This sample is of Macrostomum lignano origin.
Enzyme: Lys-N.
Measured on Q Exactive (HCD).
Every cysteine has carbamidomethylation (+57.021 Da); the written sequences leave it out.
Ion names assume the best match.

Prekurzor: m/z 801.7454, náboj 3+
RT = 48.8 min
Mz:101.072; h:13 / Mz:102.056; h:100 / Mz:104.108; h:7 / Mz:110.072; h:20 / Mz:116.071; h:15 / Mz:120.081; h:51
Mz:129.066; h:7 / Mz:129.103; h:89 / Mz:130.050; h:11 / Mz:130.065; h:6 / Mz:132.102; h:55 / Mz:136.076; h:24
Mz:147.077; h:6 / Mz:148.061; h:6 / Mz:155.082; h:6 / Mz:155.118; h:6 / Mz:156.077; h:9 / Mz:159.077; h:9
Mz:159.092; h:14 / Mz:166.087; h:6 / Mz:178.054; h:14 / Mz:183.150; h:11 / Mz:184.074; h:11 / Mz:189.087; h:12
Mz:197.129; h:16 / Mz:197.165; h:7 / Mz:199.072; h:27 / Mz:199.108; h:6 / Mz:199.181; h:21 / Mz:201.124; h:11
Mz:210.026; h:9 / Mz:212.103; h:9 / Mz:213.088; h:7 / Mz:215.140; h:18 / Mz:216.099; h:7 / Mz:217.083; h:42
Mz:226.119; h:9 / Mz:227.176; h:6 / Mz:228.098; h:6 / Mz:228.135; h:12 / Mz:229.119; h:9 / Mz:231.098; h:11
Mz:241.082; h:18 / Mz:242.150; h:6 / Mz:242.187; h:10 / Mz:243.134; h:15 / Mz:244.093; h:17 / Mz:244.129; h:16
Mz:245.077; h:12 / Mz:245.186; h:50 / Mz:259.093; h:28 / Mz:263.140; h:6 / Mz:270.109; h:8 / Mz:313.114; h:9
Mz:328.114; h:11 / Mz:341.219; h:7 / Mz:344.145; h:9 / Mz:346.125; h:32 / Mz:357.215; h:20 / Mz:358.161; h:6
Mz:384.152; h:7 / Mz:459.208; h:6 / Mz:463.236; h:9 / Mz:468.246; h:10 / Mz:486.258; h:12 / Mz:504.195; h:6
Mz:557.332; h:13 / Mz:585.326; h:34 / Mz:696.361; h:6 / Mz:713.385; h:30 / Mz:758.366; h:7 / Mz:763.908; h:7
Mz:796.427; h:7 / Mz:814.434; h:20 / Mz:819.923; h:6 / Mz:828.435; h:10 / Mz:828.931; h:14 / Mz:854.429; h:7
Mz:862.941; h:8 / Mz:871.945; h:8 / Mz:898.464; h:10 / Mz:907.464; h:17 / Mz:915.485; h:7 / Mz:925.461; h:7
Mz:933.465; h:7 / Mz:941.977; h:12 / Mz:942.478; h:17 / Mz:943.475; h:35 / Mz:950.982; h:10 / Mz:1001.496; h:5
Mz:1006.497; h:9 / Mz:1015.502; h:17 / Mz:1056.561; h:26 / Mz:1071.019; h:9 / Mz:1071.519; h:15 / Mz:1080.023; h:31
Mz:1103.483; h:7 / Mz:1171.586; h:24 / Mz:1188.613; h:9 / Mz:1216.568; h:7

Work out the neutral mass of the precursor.
Computed: 2402.214 Da. Method: (m/z − 1.00728) × 3.

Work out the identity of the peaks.
102.056 imm. E | 132.102 y1 | 245.186 y2 | 943.475 b8 | 585.326 b5 | 346.125 int(SEE) | 1080.023 b19^2+ | 713.385 b6 | 1056.561 b9 | 1171.586 b10 | 357.215 b3 | 814.434 b7 | 1015.502 b18^2+ | 942.478 b17-H2O^2+ isotope | 907.464 b16^2+ | 1071.519 b19-NH3^2+ | 828.931 b14^2+ isotope | 101.072 imm. Q | 557.332 a5 | 941.977 b17-H2O^2+ | 486.258 b4 | 328.114 int(SEE-H2O) | 828.435 b14^2+ | 898.464 b16-H2O^2+ | 950.982 b17^2+ | 242.187 b2 | 468.246 b4-H2O | 1071.019 b19-H2O^2+ | 463.236 b8-H2O^2+ | 1006.497 b18-H2O^2+ | 344.145 int(DEV) | 871.945 b15^2+ | 862.941 b15-H2O^2+ | 925.461 b8-H2O | 796.427 b7-H2O | 915.485 a8 | 763.908 b13^2+ | 696.361 b6-NH3 | 819.923 b14-NH3^2+ | 227.176 y2-H2O | 358.161 int(IDE) | 459.208 int(TEID)

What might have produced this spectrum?
KIDEVQTEIDKLNESASEEIL
Conf.: 99%